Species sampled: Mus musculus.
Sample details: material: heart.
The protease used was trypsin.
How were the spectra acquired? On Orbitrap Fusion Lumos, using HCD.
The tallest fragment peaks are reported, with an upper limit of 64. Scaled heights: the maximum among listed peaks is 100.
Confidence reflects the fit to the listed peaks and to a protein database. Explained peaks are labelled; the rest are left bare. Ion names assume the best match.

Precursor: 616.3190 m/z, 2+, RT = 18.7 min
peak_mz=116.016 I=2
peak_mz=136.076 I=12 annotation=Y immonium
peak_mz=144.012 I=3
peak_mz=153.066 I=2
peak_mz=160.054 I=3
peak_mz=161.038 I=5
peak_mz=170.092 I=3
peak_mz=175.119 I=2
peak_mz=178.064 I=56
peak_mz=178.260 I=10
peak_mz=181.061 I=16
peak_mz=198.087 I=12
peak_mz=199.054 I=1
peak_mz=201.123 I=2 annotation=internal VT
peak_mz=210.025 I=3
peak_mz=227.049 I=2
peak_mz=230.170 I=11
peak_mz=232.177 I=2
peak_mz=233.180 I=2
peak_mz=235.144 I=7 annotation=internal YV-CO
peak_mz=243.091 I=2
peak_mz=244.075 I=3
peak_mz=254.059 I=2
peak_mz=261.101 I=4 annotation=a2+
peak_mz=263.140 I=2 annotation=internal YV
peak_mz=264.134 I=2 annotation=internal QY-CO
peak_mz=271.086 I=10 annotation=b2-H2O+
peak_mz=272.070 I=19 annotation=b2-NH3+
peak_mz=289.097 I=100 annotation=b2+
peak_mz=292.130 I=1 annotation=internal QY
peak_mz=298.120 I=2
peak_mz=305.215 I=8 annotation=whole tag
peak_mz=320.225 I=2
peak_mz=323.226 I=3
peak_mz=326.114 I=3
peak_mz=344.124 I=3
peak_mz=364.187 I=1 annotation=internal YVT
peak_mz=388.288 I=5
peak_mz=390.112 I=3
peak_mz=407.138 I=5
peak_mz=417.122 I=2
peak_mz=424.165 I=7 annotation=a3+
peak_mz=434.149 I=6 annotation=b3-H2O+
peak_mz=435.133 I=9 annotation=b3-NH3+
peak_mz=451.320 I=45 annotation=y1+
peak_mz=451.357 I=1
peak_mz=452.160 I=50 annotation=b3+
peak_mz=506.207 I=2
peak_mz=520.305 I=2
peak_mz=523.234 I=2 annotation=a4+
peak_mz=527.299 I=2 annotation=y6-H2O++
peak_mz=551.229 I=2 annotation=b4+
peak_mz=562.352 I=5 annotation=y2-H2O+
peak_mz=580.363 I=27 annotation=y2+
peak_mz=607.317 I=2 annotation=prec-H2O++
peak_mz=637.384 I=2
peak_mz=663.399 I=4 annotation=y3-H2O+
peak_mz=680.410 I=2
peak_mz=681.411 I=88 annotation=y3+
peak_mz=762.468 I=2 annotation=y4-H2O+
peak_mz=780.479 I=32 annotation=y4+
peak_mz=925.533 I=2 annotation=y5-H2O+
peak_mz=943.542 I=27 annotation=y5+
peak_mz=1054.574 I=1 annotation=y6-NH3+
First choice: C[Carbamidomethyl]QYVTEK[TMTpro]
Confidence in the match: very strong
Other possibilities: nothing close
Modifications: carbamidomethylation on C1 and a TMTpro tag on K7; Elemental formula: C47[13C]7H87N11[15N]2O17S; Explained intensity: 73%; Bonds covered: 5 of 6; Order not fixed by the main ion series: C1-Q2